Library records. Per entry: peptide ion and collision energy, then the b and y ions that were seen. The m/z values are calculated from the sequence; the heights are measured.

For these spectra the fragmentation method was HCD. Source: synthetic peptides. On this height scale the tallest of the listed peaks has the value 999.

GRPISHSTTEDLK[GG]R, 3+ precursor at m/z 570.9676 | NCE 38
175.119 260 y(1)
214.130 220 b(2)
311.183 410 b(3)
324.682 559 b(6)^2
368.198 420 b(7)^2
387.709 30 y(5)^2
417.257 170 y(2)
418.722 50 b(8)^2
424.267 180 b(4)
438.233 110 y(6)^2
469.246 50 b(9)^2
511.299 999 b(5)
530.341 569 y(3)
591.281 90 b(11)^2
600.802 50 y(9)^2
645.368 519 y(4)
648.358 370 b(6)
735.390 50 b(7)
749.386 30 y(12)^2
774.410 569 y(5)
875.458 869 y(6)
976.506 649 y(7)
1063.538 569 y(8)
1181.555 40 b(11)

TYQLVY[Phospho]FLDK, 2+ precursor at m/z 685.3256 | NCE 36
147.113 250 y(1)
262.140 579 y(2)
265.118 410 b(2)
375.224 400 y(3)
393.177 360 b(3)
432.699 140 y(6)^2
506.261 70 b(4)
522.292 609 y(4)
765.322 999 y(5)
864.390 839 y(6)
977.474 729 y(7)
1105.533 50 y(8)

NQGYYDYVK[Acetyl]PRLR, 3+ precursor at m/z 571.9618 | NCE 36
175.119 130 y(1)
243.109 140 b(2)
271.182 40 y(4)^2
288.203 30 y(2)
300.130 50 b(3)
356.235 90 y(5)^2
405.769 110 y(6)^2
487.301 999 y(7)^2
541.357 120 y(4)
544.814 480 y(8)^2
626.346 569 y(9)^2
707.878 310 y(10)^2
711.462 60 y(5)
736.388 879 y(11)^2
800.418 20 y(12)^2
810.531 30 y(6)
973.594 30 y(7)
1088.621 30 y(8)
1251.684 10 y(9)

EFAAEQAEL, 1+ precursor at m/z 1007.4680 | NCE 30
261.145 78 y(2)
277.118 609 b(2)
348.155 999 b(3)
419.193 687 b(4)
460.240 250 y(4)
548.235 593 b(5)
676.294 390 b(6)
747.331 375 b(7)

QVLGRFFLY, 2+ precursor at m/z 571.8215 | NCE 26
182.081 579 y(1)
228.134 240 b(2)
295.165 240 y(2)
341.218 60 b(3)
424.742 80 b(7)^2
442.234 20 y(3)
458.258 60 y(7)^2
481.285 110 b(8)^2
554.341 20 b(5)
701.409 20 b(6)
745.403 20 y(5)
802.425 340 y(6)
848.478 190 b(7)
915.509 999 y(7)
961.562 190 b(8)
1014.577 60 y(8)

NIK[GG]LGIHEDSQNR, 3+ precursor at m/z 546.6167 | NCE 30
175.119 20 y(1)
228.134 70 b(2)
289.162 10 y(2)
417.220 10 y(3)
443.194 250 y(7)^2
470.272 70 b(3)
499.736 30 y(8)^2
504.252 110 y(4)
528.247 280 y(9)^2
583.356 10 b(4)
584.789 519 y(10)^2
619.279 110 y(5)
705.858 999 y(11)^2
732.365 10 b(12)^2
748.322 180 y(6)
762.400 90 y(12)^2
885.381 110 y(7)
998.465 10 y(8)
1055.486 70 y(9)
1168.571 20 y(10)

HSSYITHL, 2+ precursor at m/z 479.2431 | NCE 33
132.102 280 y(1)
225.098 599 b(2)
269.161 999 y(2)
312.130 100 b(3)
370.208 310 y(3)
413.696 120 b(7)^2
475.194 260 b(4)
483.293 90 y(4)
588.278 250 b(5)
689.325 410 b(6)
733.388 200 y(6)
820.420 360 y(7)